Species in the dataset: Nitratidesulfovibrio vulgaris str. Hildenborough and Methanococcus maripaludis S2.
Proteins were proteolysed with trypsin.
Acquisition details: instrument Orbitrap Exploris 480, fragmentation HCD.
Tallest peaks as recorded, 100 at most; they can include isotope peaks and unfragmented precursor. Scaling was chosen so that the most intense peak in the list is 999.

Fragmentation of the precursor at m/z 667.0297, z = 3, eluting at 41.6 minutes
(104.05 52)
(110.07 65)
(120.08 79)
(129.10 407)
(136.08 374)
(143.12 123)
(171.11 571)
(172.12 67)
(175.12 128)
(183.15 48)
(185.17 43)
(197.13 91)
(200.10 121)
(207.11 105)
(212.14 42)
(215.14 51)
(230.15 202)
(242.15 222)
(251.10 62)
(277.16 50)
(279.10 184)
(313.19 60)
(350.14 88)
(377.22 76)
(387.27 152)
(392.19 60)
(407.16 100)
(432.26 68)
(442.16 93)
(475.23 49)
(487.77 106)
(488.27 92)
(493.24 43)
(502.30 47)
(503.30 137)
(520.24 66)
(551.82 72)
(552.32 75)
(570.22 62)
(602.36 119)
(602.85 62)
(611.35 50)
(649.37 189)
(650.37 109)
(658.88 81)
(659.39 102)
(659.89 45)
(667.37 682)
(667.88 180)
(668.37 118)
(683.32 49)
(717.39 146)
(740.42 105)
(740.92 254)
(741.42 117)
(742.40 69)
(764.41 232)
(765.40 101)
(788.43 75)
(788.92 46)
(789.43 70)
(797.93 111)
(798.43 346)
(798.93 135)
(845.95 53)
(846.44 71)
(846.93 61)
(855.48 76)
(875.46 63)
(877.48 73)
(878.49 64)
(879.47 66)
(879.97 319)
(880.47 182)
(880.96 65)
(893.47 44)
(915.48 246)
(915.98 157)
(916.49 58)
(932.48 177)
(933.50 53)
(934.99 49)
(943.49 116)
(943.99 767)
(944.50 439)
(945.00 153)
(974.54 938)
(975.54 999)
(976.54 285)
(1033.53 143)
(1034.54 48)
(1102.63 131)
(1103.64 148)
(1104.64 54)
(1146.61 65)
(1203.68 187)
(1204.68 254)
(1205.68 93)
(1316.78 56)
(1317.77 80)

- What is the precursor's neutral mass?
  1998.067 Da = 3 × (m/z − 1.00728).

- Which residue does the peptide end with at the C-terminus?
  Residue: arginine (R).

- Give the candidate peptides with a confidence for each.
  LGAYDYLTKPLDFDVLR (0.99)

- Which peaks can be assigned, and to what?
  * 120.08 = imm F
* 136.08 = imm Y
* 143.12 = a2
* 171.11 = b2
* 172.12 = b2 isotope
* 175.12 = y1
* 242.15 = b3
* 350.14 = int(AYD)
* 387.27 = y3
* 392.19 = int(DYL)
* 407.16 = int(GAYD)
* 442.16 = int(YDY)
* 487.77 = y8++
* 488.27 = y8++ isotope
* 493.24 = int(DYLT)
* 502.30 = y4
* 520.24 = b5
* 551.82 = y9++
* 552.32 = y9++ isotope
* 649.37 = y5
* 650.37 = y5 isotope
* 658.88 = y11++
* 659.39 = y11++ isotope
* 659.89 = y11++ 2nd isotope
* 683.32 = b6
* 740.42 = y12++
* 788.92 = y13-H2O++
* 789.43 = y13-H2O++ isotope
* 797.93 = y13++
* 877.48 = y7
* 878.49 = y7 isotope
* 879.47 = y14++
* 943.49 = y16++
* 974.54 = y8
* 975.54 = y8 isotope
* 976.54 = y8 2nd isotope
* 1102.63 = y9
* 1103.64 = y9 isotope
* 1104.64 = y9 2nd isotope
* 1203.68 = y10
* 1204.68 = y10 isotope
* 1205.68 = y10 2nd isotope

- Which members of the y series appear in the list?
  y1, y3, y4, y5, y7, y8, y9, y10, y11, y12, y13, y14 and y16.